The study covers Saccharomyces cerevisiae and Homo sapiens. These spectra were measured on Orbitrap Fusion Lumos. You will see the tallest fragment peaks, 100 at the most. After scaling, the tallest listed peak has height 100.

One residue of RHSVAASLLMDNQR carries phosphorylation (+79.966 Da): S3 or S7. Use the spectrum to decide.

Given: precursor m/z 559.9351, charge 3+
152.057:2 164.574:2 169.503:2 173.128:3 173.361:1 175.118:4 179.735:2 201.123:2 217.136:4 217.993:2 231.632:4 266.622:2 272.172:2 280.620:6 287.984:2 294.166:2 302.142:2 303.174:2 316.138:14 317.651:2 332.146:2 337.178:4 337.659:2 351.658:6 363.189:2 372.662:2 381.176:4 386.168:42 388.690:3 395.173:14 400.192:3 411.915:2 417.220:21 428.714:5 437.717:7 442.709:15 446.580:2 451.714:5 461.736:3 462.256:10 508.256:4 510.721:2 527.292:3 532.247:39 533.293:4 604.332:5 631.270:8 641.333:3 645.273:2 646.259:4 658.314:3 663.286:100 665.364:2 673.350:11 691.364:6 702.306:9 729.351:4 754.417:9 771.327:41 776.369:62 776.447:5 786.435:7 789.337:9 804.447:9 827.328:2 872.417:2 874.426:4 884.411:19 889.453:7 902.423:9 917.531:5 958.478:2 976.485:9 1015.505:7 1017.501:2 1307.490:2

The modification sits at S3, so the peptide is RHS(ph)VAASLLMDNQR. Take b5^2 at 316.138, b6 at 702.306 and y8 at 976.485: this evidence fits S3 and not S7.

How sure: 0.99
Ions assigned:
mz,ion
175.118,y1
303.174,y2
417.220,y3
532.247,y4
663.286,y5
332.146,y5^2
776.369,y6
388.690,y6^2
889.453,y7
976.485,y8
294.166,b2
280.620,b4^2
631.270,b5
316.138,b5^2
702.306,b6
351.658,b6^2
789.337,b7
395.173,b7^2
902.423,b8
451.714,b8^2
1015.505,b9
508.256,b9^2
400.192,y3-NH3
645.273,y5-H2O
646.259,y5-NH3
958.478,y8-H2O
363.189,b3-H3PO4
462.256,b4-H3PO4
231.632,b4-H3PO4^2
533.293,b5-H3PO4
604.332,b6-H3PO4
691.364,b7-H3PO4
771.327,b7-H2O
386.168,b7-H2O^2
804.447,b8-H3PO4
884.411,b8-H2O
442.709,b8-H2O^2
917.531,b9-H3PO4
874.426,a8
173.128,internal-SL-CO
201.123,internal-SL